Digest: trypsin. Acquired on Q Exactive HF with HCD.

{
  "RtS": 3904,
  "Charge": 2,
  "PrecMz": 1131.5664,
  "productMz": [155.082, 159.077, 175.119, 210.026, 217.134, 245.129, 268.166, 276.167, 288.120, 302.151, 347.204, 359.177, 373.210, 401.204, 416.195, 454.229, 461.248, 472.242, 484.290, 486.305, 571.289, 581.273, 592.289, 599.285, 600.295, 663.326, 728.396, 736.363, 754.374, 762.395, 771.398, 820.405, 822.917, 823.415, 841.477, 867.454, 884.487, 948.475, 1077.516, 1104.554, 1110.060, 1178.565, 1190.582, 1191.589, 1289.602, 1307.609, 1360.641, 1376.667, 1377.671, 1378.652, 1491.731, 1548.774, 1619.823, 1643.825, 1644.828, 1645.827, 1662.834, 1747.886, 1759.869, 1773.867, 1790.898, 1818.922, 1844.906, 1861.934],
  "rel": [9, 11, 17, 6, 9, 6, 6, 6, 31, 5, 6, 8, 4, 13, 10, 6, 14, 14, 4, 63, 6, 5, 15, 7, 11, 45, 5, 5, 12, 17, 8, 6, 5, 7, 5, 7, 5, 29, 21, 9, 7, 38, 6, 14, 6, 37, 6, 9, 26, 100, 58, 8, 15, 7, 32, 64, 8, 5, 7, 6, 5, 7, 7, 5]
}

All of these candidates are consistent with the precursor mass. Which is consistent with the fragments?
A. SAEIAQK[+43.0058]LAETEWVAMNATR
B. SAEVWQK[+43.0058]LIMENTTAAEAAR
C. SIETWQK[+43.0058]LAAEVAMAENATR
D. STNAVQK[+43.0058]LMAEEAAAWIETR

A. How many b and y ions does each candidate match? 23 for A, 3 for B, 6 for C and 3 for D.

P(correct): 0.90
Assignments: b2 159.077, y1 175.119, y2 276.167, b3 288.120, y3 347.204, a4 373.210, b4 401.204, int. VAMN 416.195, b5-H2O 454.229, y4 461.248, b5 472.242, int. IAQK[+43.0058] 484.290, y10-NH3++ 581.273, y5 592.289, b6 600.295, y6 663.326, b7-NH3 754.374, y7 762.395, b7 771.398, y14-H2O++ 822.917, y14-H2O++ iso1 823.415, b8-NH3 867.454, b8 884.487, y8 948.475, y9 1077.516, y10 1178.565, y11-H2O 1289.602, y11 1307.609, y12-H2O 1360.641, y12 1378.652, y13 1491.731, y14-H2O 1644.828, y14 1662.834, y15-NH3 1773.867, y15 1790.898, y16-NH3 1844.906, y16 1861.934